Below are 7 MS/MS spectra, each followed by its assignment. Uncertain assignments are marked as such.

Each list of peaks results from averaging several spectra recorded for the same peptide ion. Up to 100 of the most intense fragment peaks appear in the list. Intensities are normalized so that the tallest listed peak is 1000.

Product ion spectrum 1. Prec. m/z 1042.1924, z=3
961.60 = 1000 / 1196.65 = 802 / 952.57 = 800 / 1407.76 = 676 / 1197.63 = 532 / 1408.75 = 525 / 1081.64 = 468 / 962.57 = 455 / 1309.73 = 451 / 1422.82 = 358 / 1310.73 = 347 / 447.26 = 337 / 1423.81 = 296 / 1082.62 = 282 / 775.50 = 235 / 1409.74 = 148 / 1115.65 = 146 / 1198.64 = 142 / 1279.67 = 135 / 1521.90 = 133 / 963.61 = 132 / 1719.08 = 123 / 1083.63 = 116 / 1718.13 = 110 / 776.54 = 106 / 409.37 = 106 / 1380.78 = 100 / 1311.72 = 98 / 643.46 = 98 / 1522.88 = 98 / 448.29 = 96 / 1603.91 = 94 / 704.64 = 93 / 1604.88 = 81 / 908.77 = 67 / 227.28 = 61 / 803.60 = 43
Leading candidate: RINEVYGEPGYEPVVLIDEPLQFYER
Estimated probability: 0.90
Modifications: none | Calculated mass: 3123.5553 Da | Share of listed intensity explained: 81% | Residues the ladder does not order: R1-Y6, G7-E8, P9-G10, Y11-E12, P13-V14, P20-R26
Ion assignments:
- 961.60: b8
- 1196.65: y9
- 952.57: y7
- 1407.76: b12
- 1197.63: y9 13C
- 1408.75: b12 13C
- 1081.64: y8
- 962.57: b8 13C
- 1309.73: y10
- 1422.82: y11
- 1310.73: y10 13C
- 1423.81: y11 13C
- 775.50: b6
- 1115.65: b10
- 1521.90: y12
- 1719.08: y14 13C
- 1718.13: y14
- 776.54: b6 13C
- 1522.88: y12 13C
- 1603.91: b14
- 704.64: b12++
- 1604.88: b14 13C
- 908.77: b16++

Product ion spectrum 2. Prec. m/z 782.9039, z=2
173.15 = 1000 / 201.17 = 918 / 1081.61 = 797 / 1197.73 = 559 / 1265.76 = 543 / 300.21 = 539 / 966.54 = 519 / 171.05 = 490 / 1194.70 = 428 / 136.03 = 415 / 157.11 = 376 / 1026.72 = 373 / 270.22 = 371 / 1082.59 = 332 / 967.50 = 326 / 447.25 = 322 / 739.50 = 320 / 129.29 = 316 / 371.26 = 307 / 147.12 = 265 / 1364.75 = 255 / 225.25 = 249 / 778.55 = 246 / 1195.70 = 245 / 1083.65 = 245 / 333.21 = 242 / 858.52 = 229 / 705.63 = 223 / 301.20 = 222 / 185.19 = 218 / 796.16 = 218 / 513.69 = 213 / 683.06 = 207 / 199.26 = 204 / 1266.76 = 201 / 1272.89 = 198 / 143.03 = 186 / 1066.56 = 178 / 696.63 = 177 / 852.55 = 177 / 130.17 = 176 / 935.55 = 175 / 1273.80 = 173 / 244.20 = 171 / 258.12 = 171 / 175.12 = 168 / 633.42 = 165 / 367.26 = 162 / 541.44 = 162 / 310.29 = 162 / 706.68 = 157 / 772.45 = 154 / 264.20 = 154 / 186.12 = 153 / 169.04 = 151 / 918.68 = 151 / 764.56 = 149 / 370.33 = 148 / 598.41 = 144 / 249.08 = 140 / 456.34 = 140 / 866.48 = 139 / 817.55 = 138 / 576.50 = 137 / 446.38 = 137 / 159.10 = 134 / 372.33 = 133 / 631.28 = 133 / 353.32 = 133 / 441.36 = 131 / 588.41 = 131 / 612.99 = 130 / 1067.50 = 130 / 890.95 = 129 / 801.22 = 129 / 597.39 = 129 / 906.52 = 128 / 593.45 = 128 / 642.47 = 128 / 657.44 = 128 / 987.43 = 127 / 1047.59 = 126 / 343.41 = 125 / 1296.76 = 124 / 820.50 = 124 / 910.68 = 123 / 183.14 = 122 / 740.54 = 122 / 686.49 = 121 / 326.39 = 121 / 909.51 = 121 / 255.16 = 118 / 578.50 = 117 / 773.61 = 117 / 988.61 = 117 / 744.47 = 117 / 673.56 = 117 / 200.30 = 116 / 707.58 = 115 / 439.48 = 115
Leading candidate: TVVALDGGLYEHYK
Estimated probability: 0.99
Modifications: none | Calculated mass: 1563.7933 Da | Share of listed intensity explained: 42% | Residues the ladder does not order: T1-V2, Y10-E11
Ion assignments:
- 173.15: a2
- 201.17: b2
- 1081.61: y9
- 1265.76: y11
- 300.21: b3
- 966.54: y8
- 1194.70: y10
- 136.03: Y immonium
- 1082.59: y9 13C
- 967.50: y8 13C
- 447.25: y3
- 739.50: y5
- 371.26: b4
- 147.12: y1
- 1364.75: y12
- 1195.70: y10 13C
- 683.06: y12++
- 1266.76: y11 13C
- 852.55: y6
- 633.42: y11++
- 541.44: y9++
- 310.29: y2
- 456.34: a5
- 353.32: b4-H2O
- 183.14: b2-H2O
- 740.54: y5 13C
- 909.51: y7

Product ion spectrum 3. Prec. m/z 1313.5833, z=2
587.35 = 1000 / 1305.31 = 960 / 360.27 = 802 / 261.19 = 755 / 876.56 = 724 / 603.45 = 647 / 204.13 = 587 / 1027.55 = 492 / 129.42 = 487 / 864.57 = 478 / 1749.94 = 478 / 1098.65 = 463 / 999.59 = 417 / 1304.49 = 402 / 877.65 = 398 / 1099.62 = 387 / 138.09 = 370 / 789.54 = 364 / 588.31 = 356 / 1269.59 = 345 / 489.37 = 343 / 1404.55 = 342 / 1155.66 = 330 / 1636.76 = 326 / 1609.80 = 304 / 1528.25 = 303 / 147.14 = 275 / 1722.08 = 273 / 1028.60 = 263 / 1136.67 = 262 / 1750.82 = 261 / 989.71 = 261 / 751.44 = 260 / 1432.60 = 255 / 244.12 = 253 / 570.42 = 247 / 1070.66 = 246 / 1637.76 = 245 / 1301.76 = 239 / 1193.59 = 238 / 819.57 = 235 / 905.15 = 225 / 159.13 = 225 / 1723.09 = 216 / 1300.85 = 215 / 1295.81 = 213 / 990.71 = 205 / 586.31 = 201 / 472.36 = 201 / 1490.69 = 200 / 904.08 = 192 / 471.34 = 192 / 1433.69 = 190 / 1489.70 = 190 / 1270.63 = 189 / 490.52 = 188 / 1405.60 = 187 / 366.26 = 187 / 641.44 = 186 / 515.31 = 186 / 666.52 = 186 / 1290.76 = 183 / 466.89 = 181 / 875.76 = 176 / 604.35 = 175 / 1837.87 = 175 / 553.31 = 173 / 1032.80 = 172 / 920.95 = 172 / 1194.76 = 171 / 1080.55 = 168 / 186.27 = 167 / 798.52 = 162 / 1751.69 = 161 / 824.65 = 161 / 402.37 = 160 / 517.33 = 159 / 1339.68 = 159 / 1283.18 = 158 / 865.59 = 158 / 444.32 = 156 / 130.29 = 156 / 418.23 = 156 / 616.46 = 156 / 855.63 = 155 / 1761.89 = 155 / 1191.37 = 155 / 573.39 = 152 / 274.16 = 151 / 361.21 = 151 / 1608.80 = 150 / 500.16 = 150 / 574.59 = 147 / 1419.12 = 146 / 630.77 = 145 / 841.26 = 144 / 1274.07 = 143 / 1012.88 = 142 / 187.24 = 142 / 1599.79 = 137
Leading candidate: RNSNDYNYAGN[Deamidated]YGFLSWNEVGGK
Estimated probability: 0.90
Modifications: deamidation on N11 | Calculated mass: 2625.1520 Da | Share of listed intensity explained: 50% | Residues the ladder does not order: R1-N4, Y6-N7, N11-Y12
Ion assignments:
- 587.35: b5
- 360.27: y4
- 261.19: y3
- 876.56: y8
- 603.45: y6
- 204.13: y2
- 1027.55: b8
- 864.57: b7
- 1098.65: b9
- 999.59: a8
- 1304.49: p-H2O++
- 877.65: y8 13C
- 1099.62: b9 13C
- 789.54: y7
- 588.31: b5 13C
- 489.37: y5
- 1155.66: b10
- 147.14: y1
- 1028.60: b8 13C
- 1136.67: y10
- 989.71: y9
- 570.42: b5-NH3
- 1070.66: a9
- 1193.59: y11
- 819.57: b14++
- 159.13: W immonium
- 990.71: y9 13C
- 472.36: b4
- 1490.69: b13
- 471.34: y5-H2O
- 604.35: y6 13C
- 1837.87: b16
- 1194.76: y11 13C
- 1080.55: b9-H2O
- 186.27: y2-H2O
- 865.59: b7 13C
- 444.32: a4
- 361.21: y4 13C
- 1599.79: y15

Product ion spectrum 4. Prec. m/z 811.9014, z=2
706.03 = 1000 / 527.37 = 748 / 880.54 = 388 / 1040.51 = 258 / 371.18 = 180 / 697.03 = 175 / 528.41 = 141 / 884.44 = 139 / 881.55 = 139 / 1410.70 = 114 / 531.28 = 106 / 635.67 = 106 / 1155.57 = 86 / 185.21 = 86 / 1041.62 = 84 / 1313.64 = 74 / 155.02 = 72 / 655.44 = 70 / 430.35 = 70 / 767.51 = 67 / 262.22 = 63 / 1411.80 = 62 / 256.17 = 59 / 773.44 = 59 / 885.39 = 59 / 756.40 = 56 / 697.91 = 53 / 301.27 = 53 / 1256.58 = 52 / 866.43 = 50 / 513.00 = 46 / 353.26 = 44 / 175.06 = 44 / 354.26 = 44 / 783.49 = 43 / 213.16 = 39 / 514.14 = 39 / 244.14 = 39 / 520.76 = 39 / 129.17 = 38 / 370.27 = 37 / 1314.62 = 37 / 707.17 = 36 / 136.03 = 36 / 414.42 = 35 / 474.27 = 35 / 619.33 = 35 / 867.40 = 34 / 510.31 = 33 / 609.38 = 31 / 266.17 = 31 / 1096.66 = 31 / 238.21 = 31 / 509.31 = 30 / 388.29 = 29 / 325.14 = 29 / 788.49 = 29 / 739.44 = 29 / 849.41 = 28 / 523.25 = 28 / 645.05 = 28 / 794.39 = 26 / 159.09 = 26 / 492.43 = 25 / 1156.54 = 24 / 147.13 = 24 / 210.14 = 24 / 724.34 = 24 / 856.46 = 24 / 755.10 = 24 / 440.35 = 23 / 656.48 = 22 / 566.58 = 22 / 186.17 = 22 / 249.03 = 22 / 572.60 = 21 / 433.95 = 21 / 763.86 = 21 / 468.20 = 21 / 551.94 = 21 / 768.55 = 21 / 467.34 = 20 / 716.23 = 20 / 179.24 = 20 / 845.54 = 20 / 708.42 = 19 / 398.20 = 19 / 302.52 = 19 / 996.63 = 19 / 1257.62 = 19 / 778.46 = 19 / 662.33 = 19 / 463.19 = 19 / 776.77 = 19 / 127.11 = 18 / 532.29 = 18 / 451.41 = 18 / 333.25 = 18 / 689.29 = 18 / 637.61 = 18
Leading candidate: VLPGTDC[Carbamidomethyl]PQQPPASR
Estimated probability: 0.99
Modifications: carbamidomethylation on C7 | Calculated mass: 1621.7882 Da | Share of listed intensity explained: 61% | Residues the ladder does not order: V1-L2
Ion assignments:
- 706.03: y13++
- 527.37: y5
- 880.54: y8
- 1040.51: y9
- 697.03: y13-H2O++
- 528.41: y5 13C
- 881.55: y8 13C
- 1410.70: y13
- 1155.57: y10
- 185.21: a2
- 1041.62: y9 13C
- 1313.64: y12
- 655.44: y6
- 430.35: y4
- 262.22: y2
- 1411.80: y13 13C
- 1256.58: y11
- 175.06: y1
- 783.49: y7
- 213.16: b2
- 244.14: y2-H2O
- 1314.62: y12 13C
- 510.31: y5-NH3
- 1096.66: b10
- 509.31: y5-H2O
- 1156.54: y10 13C
- 440.35: a5
- 656.48: y6 13C
- 1257.62: y11 13C
- 333.25: y3

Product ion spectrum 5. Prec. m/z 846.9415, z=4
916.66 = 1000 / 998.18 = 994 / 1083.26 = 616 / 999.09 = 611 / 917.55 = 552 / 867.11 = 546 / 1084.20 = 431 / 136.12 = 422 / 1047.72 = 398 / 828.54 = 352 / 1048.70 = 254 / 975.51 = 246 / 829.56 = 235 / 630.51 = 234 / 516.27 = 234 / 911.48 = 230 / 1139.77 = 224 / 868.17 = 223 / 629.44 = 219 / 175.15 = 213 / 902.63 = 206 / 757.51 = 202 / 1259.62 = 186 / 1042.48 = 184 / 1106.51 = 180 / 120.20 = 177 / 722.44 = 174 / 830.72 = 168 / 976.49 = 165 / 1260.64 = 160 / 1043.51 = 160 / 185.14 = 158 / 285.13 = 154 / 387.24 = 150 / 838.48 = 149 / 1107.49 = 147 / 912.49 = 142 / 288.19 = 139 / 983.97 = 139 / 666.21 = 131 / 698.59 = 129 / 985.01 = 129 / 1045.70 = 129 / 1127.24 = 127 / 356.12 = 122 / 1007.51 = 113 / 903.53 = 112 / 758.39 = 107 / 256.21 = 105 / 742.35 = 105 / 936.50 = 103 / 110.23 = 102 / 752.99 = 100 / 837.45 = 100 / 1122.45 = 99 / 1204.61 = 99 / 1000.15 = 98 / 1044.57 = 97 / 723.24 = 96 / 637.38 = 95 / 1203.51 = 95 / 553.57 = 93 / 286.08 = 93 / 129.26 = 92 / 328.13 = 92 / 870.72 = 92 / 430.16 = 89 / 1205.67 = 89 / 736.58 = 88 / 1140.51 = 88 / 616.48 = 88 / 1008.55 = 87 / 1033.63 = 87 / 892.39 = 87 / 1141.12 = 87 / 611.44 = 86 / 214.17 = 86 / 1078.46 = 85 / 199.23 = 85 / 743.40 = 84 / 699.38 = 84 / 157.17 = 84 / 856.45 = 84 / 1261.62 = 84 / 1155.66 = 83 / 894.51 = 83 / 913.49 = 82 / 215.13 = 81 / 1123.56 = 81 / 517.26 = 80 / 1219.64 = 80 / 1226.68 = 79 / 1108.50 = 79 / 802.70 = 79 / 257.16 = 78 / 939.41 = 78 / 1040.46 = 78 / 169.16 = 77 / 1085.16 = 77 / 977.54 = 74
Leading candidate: STRPQ[Deamidated]GDLGPLHPFTAGVYVALMM[Oxidation]AQIEVLR
Estimated probability: 0.60
Alternatives: STRPQGDLGPLHPFTAGVYVALMM[Oxidation]AQ[Deamidated]IEVLR, probability 0.35
Too few site-determining ions to place the modification firmly.
Ion assignments, taking the likeliest candidate:
- 916.66: b18++
- 998.18: b19++
- 1083.26: b21++
- 867.11: b17++
- 136.12: Y immonium
- 1047.72: b20++
- 828.54: y7
- 975.51: y8
- 829.56: y7 13C
- 516.27: y4
- 629.44: y5
- 175.15: y1
- 757.51: y6
- 1106.51: y9
- 120.20: F immonium
- 976.49: y8 13C
- 387.24: y3
- 838.48: b8-H2O
- 1107.49: y9 13C
- 288.19: y2
- 758.39: y6 13C
- 110.23: H immonium
- 752.99: b14++
- 611.44: y5-H2O
- 157.17: y1-H2O
- 856.45: b8
- 517.26: y4 13C
- 1219.64: y10

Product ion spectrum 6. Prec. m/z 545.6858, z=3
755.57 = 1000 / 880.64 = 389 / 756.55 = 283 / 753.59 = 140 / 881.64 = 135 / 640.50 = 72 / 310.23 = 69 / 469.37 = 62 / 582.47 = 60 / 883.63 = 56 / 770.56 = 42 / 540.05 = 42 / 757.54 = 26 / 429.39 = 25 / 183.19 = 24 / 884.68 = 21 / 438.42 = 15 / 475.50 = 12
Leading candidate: RLQALGIKPVILTGR
Estimated probability: 0.90
Modifications: none | Calculated mass: 1634.0355 Da | Share of listed intensity explained: 86% | Residues the ladder does not order: R1-A4, G6-I7, P9-R15
Ion assignments:
- 755.57: y7
- 880.64: b8
- 756.55: y7 13C
- 881.64: b8 13C
- 640.50: y6-H2O
- 469.37: b4
- 582.47: b5
- 883.63: y8
- 540.05: p-H2O+++
- 884.68: y8 13C

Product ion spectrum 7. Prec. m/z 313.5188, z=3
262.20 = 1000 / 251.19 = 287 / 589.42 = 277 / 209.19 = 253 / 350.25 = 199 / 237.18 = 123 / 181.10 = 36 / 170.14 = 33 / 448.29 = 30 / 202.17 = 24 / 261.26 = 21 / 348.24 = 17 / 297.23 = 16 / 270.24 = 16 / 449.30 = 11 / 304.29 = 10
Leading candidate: VIHVLDSR
Estimated probability: 0.90
Modifications: none | Calculated mass: 937.5345 Da | Share of listed intensity explained: 63% | Residues the ladder does not order: V1-H3, V4-D6, S7-R8
Ion assignments:
- 262.20: y2
- 589.42: y5
- 350.25: b3

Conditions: Sample source (organism): Zea mays. Tandem mass spectra were obtained by HCD. Expect fragment mass errors of up to 0.5 m/z.